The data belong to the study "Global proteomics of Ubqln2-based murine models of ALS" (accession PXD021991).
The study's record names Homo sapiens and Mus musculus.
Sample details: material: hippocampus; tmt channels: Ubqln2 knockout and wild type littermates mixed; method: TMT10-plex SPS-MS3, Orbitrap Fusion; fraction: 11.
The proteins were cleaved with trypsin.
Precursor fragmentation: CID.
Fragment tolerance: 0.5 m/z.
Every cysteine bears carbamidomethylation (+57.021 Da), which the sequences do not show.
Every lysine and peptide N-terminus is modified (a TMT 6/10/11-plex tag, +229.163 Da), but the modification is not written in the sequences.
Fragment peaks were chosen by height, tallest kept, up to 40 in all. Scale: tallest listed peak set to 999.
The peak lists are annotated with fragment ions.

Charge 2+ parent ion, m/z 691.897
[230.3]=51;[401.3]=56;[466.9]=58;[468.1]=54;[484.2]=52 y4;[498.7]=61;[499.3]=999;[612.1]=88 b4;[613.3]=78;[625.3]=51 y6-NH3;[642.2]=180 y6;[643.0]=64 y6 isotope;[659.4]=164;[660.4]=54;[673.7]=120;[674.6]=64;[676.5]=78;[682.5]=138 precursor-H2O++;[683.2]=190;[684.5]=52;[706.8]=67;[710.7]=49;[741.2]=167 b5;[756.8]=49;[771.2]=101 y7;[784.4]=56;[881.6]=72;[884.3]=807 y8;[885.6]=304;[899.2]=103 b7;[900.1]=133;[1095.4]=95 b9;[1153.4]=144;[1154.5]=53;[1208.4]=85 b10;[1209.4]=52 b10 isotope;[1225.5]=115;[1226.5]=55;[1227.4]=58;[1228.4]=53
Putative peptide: PGDLESAPVLR [0.99]
Mods: only the fixed ones | Molecular formula: C58[13C]4H104N15[15N]O19 | Explained intensity: 38% | Cleavages seen: 6 of 10 | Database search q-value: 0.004